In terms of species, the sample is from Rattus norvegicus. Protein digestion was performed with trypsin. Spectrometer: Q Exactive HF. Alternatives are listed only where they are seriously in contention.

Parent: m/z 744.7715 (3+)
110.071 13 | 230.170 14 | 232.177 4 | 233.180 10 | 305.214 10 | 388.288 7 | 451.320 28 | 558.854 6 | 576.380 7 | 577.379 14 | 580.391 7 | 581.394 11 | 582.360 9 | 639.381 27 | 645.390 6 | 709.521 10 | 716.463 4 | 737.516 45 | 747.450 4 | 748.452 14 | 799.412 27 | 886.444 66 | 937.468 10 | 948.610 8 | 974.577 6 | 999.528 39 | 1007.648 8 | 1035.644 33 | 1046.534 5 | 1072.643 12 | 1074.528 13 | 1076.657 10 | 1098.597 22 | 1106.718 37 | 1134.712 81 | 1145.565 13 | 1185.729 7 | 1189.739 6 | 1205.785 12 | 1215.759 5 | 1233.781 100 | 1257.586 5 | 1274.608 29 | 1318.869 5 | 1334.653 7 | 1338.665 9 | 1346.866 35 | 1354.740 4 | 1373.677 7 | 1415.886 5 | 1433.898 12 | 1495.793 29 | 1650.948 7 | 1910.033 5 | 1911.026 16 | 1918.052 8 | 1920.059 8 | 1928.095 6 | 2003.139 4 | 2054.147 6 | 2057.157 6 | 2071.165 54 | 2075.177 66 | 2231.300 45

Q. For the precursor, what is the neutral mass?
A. (m/z − 1.00728) × 3 = 2231.293 Da.

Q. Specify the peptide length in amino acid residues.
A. The peptide is 12 residues long.

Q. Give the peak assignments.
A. b6 1233.781, b5 1134.712, y5 886.444, b1 737.516, y6 999.528, a5 1106.718, b7 1346.866, b4 1035.644, y11 1495.793, y1 451.320, y3 639.381, y4 799.412, y7 1098.597, a6 1205.785, b8 1433.898, a1 709.521, tag ion 305.214, y2 582.360, a4 1007.648, b3 948.610, b10 1650.948, b5-18(2+) 558.854, b8-18 1415.886, a7 1318.869, b6-18 1215.759

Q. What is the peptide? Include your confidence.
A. [TMTpro]-K[TMTpro]PNSVVISC[Carbamidomethyl]GMK[TMTpro]
Est. probability: 99%
Probably co-isolated: [TMTpro]-FEANGNHAEVIPEAK[TMTpro] (3+), giving y4 748.452, b6 937.468, b7 1074.528, b8 1145.565, b9 1274.608, b10 1373.677